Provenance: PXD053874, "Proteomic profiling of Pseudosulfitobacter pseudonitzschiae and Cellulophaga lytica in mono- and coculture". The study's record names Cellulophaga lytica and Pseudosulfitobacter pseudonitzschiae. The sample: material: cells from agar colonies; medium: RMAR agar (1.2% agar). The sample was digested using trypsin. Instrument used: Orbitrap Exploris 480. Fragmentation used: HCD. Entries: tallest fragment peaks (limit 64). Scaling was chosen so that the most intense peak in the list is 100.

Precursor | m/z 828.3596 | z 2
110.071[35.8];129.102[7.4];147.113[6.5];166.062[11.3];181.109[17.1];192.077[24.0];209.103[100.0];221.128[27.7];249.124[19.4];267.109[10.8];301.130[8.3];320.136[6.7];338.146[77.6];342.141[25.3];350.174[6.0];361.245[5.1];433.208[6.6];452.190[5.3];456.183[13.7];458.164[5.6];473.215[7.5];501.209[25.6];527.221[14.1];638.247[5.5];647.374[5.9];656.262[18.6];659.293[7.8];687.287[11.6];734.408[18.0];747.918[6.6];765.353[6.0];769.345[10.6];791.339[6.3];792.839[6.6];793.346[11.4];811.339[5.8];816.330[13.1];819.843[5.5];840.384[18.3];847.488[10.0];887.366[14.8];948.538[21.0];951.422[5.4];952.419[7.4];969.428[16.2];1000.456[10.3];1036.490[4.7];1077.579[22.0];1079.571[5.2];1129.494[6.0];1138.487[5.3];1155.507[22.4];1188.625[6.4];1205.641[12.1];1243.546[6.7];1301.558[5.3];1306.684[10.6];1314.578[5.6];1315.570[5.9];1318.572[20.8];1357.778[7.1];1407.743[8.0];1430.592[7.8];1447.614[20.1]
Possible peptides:
- AHEYWEAIEANHEG | near certain
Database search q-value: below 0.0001
From protein: Alkylhydroperoxidase like protein, AhpD family (Celly_0033, F0RFC6)
Position in protein: 105-118
Organism: Cellulophaga lytica
Residues the ladder does not order: H12-G14
Annotated peaks: y3 at 342.141, y4 at 456.183, y5 at 527.221, y6 at 656.262, y7 at 769.345, y8 at 840.384, y9 at 969.428, y10 at 1155.507, y11 at 1318.572, y12 at 1447.614, y13++ at 792.839, b2 at 209.103, b3 at 338.146, b4 at 501.209, b5 at 687.287, b6 at 816.330, b7 at 887.366, b8 at 1000.456, b9 at 1129.494, b11 at 1314.578, y6-H2O at 638.247, y9-H2O at 951.422, y10-NH3 at 1138.487, y12-NH3 at 1430.592, b3-H2O at 320.136, a2 at 181.109, a4 at 473.215, a5 at 659.293, precursor-NH3++ at 819.843, int(HE) at 267.109, int(EANH) at 452.190, imm H at 110.071, y13++ M+1 at 793.346
Likely interfering peptide: TFTTQETLSNATTIK, charge 2, m/z 828.43; its peaks: y1 at 147.113, b2 at 249.124, b3 at 350.174, y3 at 361.245, y6 at 647.374, y7 at 734.408, y8 at 847.488, y9 at 948.538, y10 at 1077.579, y11 at 1205.641, y12 at 1306.684